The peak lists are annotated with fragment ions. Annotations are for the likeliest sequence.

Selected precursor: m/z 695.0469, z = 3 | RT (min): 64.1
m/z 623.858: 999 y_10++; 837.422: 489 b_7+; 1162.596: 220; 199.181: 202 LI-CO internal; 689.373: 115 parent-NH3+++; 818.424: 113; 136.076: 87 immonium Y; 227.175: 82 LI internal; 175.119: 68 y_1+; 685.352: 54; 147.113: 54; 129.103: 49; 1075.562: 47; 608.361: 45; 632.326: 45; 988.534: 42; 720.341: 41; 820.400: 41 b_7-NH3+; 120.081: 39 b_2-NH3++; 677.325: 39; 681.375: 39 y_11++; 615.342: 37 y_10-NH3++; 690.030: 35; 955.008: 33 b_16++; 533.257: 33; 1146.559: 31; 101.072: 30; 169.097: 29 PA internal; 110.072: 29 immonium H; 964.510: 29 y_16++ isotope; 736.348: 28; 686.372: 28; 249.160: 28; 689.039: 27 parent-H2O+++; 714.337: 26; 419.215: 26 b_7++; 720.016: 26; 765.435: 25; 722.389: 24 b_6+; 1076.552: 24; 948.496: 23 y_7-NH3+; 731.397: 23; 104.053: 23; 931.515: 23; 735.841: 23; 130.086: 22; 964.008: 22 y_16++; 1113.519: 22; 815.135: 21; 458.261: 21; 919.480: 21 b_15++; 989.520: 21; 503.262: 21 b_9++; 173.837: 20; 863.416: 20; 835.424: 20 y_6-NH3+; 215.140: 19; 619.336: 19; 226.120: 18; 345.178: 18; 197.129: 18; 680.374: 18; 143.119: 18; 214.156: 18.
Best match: RVSHIEDPALIRWTYAR
Confidence in the match: fairly high, 90%
PTMs: none
Elemental formula: C94H147N29O25
Monoisotopic mass: 2082.1123 Da
Bond coverage: 6 of 16
Protein match: NADH dehydrogenase [ubiquinone] 1 beta subcomplex subunit 4 (Ndufb4, Q9CQC7)
Observed mass: 2082.119 Da
Order taken from the database: V2-E6, P8-A9, L10-Y15

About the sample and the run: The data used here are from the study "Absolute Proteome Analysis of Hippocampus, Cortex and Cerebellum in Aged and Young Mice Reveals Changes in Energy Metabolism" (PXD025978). Sampled organism(s): Mus musculus. Recorded for this sample: strain: C57BL/10J; extract: SDS lysate, MED FASP LysC and trypsin digest. Digestion enzyme: trypsin. The instrument was Q Exactive HF, and the fragmentation method was HCD.